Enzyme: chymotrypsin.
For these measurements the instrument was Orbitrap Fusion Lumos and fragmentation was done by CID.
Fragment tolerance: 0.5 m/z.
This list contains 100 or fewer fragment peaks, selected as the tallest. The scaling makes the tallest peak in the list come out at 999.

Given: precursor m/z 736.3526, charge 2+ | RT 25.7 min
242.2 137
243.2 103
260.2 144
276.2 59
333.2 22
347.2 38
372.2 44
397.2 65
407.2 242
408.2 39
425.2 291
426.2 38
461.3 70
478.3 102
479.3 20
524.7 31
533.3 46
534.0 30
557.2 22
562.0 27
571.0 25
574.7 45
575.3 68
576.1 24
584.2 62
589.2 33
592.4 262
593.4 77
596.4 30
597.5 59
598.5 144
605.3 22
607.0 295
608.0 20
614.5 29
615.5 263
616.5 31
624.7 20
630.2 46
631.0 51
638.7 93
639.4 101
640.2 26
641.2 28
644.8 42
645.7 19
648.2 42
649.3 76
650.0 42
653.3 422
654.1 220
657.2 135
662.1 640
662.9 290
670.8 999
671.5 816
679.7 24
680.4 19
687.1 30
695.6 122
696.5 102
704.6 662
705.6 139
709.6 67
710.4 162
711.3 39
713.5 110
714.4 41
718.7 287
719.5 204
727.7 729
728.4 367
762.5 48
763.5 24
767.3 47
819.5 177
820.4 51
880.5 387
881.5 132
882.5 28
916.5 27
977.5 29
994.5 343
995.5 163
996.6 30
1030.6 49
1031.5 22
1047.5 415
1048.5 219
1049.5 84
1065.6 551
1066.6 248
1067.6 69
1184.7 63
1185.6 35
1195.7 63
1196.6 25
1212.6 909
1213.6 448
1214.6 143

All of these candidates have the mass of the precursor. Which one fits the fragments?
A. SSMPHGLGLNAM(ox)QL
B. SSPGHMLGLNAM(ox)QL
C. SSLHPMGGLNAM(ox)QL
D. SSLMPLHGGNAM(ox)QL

Candidate C, SSLHPMGGLNAM(ox)QL. Matched b and y ions: 18 for A, 17 for B, 21 for C and 13 for D.

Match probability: 0.99
Fragment matches: y2-H2O = 242.2, y2 or a3 = 260.2, a4 = 397.2, y3 or b4-H2O = 407.2, b4 = 425.2, b4 13C = 426.2, y4-NH3 = 461.3, y4 = 478.3, y4 13C = 479.3, y5-NH3 = 575.3, y5 = 592.4, y5 13C = 593.4, b12++ = 607.0, b6 = 653.3, b6 13C = 654.1, b13++ = 670.8, b7 = 710.4, b7 13C = 711.3, precursor-H2O++ = 727.7, y7 = 762.5, y7 13C = 763.5, b8 = 767.3, y8 = 819.5, y8 13C = 820.4, b9 = 880.5, b9 13C = 881.5, b10-NH3 = 977.5, b10 = 994.5, b10 13C = 995.5, y10 = 1047.5, b11 = 1065.6, b11 13C = 1066.6, b12 = 1212.6, b12 13C = 1213.6